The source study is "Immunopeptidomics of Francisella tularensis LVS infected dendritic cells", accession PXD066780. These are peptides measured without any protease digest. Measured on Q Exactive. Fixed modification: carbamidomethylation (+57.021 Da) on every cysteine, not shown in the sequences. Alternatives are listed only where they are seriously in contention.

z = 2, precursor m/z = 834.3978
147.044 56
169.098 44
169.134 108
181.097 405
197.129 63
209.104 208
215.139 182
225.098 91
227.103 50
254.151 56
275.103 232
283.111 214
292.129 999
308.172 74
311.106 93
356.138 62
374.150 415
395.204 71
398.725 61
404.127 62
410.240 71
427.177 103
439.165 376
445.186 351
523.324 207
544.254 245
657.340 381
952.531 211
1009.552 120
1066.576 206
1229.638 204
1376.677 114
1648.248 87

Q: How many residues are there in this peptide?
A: 15 residues.

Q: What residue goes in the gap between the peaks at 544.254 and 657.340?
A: A residue mass of 113.084, that of leucine or isoleucine (L/I), matches the observed gap of 113.086.

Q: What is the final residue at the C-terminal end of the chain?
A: Methionine, written M.

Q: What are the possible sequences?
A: {"YQM(+15.99)YGGPVVLVAHSM": "99%"}

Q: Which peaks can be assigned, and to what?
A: 169.134 is PV-CO internal; 197.129 is PV internal; 209.104 is AH internal; 225.098 is HS internal; 254.151 is GPV internal; 275.103 is b2-NH3; 283.111 is M(+15.99)Y-CO internal; 292.129 is b2; 308.172 is VAH internal; 311.106 is M(+15.99)Y internal; 356.138 is y3-H2O; 374.150 is y3; 395.204 is VAHS internal; 427.177 is y4-H2O; 439.165 is b3; 445.186 is y4; 544.254 is y5; 657.340 is y6; 952.531 is y9; 1009.552 is y10; 1066.576 is y11; 1229.638 is y12; 1376.677 is y13